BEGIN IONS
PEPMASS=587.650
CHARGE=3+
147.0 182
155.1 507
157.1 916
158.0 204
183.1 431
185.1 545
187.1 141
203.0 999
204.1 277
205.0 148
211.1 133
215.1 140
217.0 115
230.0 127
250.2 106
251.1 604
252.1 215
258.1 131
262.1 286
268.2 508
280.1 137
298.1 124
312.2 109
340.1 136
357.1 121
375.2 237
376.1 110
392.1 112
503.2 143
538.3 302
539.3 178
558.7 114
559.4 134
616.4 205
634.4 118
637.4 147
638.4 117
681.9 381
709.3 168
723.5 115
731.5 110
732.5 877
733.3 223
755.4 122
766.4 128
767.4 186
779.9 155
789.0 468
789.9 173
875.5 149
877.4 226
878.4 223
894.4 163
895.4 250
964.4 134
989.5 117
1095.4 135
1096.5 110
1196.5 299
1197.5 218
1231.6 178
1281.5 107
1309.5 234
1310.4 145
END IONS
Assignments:
155.1 y1
268.2 y2
709.3 y6
875.5 y7
1231.6 y10
616.4 y10^2+
681.9 y11^2+
732.5 y12^2+
789.0 y13^2+
185.1 b2
298.1 b3
280.1 b3-H2O
157.1 a2
558.7 y9^2+ or y14^3+
Peptide matches: {"SPLTMDQIR[Label:13C(6)15N(4)]PNTELK[Label:13C(6)15N(2)]": "99%"}
Matched intensity: 35%
Bonds covered: 8 of 14
Species: Homo sapiens
Order taken from the database: S1-P2, D6-I8, P10-E13

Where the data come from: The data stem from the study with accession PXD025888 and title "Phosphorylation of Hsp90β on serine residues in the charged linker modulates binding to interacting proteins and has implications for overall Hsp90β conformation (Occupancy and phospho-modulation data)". The material is from Homo sapiens. Which instrument? Orbitrap Fusion. The fragment scans are low resolution (about ±0.5 m/z).